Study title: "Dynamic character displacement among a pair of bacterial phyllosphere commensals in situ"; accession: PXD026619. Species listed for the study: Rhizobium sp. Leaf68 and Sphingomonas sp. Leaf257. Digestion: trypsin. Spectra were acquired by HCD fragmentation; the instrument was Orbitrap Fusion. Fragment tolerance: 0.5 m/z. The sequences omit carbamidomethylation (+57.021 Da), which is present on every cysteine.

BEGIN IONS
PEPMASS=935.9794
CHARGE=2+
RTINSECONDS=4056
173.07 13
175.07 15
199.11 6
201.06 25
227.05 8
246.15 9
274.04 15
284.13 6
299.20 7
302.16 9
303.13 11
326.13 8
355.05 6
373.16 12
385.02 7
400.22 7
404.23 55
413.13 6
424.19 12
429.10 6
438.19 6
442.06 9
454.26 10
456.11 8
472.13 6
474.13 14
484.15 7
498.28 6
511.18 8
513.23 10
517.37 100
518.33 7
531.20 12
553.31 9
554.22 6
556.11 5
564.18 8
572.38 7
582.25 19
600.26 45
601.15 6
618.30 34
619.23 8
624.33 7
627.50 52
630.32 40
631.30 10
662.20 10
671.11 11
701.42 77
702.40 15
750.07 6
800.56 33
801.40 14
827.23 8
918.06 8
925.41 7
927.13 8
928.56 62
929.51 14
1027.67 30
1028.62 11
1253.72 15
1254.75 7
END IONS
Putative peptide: AEGDTGSPEVQVAILTQR
Reliability: confident
Modified residues: none
Chemical formula: C78H131N23O30
Precursor error: +0.5 ppm
Bond coverage: 14 of 17
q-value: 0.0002
Neutral mass: 1869.944 Da
Interpreted peaks: 173.07: a2, 175.07: y1, 201.06: b2, 303.13: y2, 355.05: b4-H2O, 373.16: b4, 404.23: y3, 456.11: b5-H2O, 474.13: b5, 513.23: b6-H2O, 517.37: y4, 518.33: y4 13C, 531.20: b6, 600.26: b7-H2O, 601.15: b7-H2O 13C, 618.30: b7, 619.23: b7 13C, 627.50: y11(2+), 630.32: y5, 631.30: y5 13C, 671.11: y12(2+), 701.42: y6, 702.40: y6 13C, 750.07: y14(2+), 800.56: y7, 801.40: y7 13C, 925.41: b10-H2O, 927.13: parent-H2O(2+), 928.56: y8, 929.51: y8 13C, 1027.67: y9, 1028.62: y9 13C, 1253.72: y11, 1254.75: y11 13C